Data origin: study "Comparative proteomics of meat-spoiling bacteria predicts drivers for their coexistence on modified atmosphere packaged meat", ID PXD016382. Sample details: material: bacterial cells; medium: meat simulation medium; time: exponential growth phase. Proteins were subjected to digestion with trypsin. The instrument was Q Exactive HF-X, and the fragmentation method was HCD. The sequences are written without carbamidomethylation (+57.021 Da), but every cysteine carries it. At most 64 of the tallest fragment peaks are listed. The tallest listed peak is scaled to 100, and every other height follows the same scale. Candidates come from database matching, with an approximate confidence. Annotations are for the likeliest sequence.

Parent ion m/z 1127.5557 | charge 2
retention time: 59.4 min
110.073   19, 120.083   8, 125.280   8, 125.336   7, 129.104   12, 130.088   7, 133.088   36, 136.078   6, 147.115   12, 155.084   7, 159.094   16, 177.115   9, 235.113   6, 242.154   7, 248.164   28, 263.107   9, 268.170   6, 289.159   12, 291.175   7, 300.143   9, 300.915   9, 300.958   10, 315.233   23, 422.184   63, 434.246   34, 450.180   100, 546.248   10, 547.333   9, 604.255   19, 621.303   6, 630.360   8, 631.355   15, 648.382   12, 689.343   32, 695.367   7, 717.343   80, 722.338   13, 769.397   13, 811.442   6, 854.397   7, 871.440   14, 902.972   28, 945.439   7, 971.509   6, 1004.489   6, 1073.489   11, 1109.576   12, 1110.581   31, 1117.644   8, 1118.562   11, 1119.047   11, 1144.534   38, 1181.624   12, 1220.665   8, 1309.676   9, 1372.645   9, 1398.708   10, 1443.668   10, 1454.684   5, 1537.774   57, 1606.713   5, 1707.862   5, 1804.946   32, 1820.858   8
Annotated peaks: [(147.115, "y1 +K"), (248.164, "y2 +T"), (434.246, "y3 +W"), (547.333, "y4 +L"), (648.382, "y5 +T"), (811.442, "y6 +Y"), (1110.581, "y9 +PMA"), (1181.624, "y10 +A"), (1309.676, "y12 +GA"), (1537.774, "y14 +PM"), (769.397, "y14²⁺"), (1804.946, "y17 +PGL"), (902.972, "y17²⁺"), (971.509, "y18²⁺ +H"), (450.180, "b5"), (604.255, "b7 +PG"), (717.343, "b8 +L"), (945.439, "b10 +PM"), (1073.489, "b12 +GA"), (1144.534, "b13 +A"), (621.303, "b14²⁺ +P"), (1372.645, "b15 +M"), (1443.668, "b16 +A"), (722.338, "b16²⁺"), (854.397, "b18²⁺ +YT"), (1820.858, "b19 +L"), (129.104, "y1-H2O"), (130.088, "y1-NH3"), (631.355, "y5-NH3"), (422.184, "a5"), (689.343, "a8"), (1118.562, "p-H2O²⁺"), (1119.047, "p-NH3²⁺"), (155.084, "internal-PG"), (235.113, "internal-AY"), (268.170, "internal-PGL"), (300.143, "internal-APM"), (110.073, "Imm-H"), (136.078, "Imm-Y"), (159.094, "Imm-W")]
Top candidate: AN[Ammonia-loss]SGHPGLPMGAAPMAYTLWTK, likely, 70%